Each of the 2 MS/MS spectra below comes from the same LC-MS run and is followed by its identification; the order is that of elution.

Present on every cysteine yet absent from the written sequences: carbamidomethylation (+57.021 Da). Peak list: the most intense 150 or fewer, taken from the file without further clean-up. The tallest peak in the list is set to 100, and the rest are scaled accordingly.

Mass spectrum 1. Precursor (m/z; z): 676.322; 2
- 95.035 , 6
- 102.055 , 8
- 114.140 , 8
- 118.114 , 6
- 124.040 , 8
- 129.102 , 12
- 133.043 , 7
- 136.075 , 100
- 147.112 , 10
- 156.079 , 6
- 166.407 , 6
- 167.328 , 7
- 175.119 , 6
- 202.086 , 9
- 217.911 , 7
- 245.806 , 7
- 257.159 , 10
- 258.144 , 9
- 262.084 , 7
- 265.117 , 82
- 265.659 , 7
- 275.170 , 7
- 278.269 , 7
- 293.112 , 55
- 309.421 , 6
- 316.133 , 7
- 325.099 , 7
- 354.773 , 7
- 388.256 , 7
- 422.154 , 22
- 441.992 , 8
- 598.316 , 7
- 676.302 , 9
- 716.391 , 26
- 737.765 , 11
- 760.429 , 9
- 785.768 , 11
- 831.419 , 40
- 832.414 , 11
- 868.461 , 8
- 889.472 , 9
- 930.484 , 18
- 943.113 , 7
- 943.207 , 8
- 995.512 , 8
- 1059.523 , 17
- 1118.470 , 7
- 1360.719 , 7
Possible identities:
1. YEEVDAEQLQK (confidence 99%)
Mods: none
Measured neutral mass: 1350.629 Da
Interpreted peaks:
- imm(E), 102.055
- y1-H2O+, 129.102
- imm(Y), 136.075
- y1+, 147.112
- y2-H2O+, 257.159
- y2-NH3+, 258.144
- a2+, 265.117
- y2+, 275.170
- b2+, 293.112
- y3+, 388.256
- b3+, 422.154
- y6+, 716.391
- y7+, 831.419
- y8+, 930.484
- y9+, 1059.523

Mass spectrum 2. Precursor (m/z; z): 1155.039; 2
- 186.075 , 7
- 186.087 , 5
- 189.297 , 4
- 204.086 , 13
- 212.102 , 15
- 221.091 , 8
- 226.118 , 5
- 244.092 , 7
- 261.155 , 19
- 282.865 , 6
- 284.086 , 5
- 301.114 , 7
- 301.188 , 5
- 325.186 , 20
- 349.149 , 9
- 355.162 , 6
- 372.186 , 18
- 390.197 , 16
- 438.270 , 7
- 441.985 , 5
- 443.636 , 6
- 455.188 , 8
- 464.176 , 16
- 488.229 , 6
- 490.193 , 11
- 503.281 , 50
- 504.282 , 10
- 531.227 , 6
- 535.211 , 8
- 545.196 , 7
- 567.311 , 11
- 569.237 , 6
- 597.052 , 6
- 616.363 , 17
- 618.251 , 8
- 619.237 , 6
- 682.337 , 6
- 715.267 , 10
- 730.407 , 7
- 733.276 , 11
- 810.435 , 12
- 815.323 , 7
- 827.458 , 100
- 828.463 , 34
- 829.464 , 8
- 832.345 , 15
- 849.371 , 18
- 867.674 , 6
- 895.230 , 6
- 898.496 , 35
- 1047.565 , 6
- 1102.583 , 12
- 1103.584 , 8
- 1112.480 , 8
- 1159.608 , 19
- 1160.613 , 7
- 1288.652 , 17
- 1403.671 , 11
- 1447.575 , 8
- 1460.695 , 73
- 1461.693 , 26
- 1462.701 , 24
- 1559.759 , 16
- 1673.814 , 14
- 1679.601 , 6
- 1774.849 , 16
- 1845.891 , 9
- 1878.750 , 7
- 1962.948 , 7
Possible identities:
1. YGQDATNVGDEGGFAPNILENK (confidence 99%)
Mods: none
Measured neutral mass: 2308.063 Da
Interpreted peaks:
- internal-GQ, 186.087
- internal-PN, 212.102
- b2+, 221.091
- internal-QD, 244.092
- y2+, 261.155
- internal-GQD, 301.114
- internal-PNI, 325.186
- b3+, 349.149
- y3-H2O+, 372.186
- y3+, 390.197
- internal-PNIL, 438.270
- b4+, 464.176
- y4+, 503.281
- y4+ isotope, 504.282
- b5+, 535.211
- internal-PNILE, 567.311
- y5+, 616.363
- b6-H2O+, 618.251
- b6-NH3+, 619.237
- y6+, 730.407
- b7-NH3+, 733.276
- y7-NH3+, 810.435
- y7+, 827.458
- y7+ isotope, 828.463
- y7+ 2nd isotope, 829.464
- b8-NH3+, 832.345
- b8+, 849.371
- y8+, 898.496
- y10+, 1102.583
- y10+ isotope, 1103.584
- y11+, 1159.608
- y11+ isotope, 1160.613
- y12+, 1288.652
- y13+, 1403.671
- y14+, 1460.695
- y14+ isotope, 1461.693
- y14+ 2nd isotope, 1462.701
- y15+, 1559.759
- y16+, 1673.814
- y17+, 1774.849
- y18+, 1845.891

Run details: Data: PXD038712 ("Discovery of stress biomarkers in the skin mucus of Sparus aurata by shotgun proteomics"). Sample source (organism): Sparus aurata. Conditions of this sample: material: skin mucus; treatment: hypoxia. Digestion enzyme: trypsin. MS instrument: Q Exactive.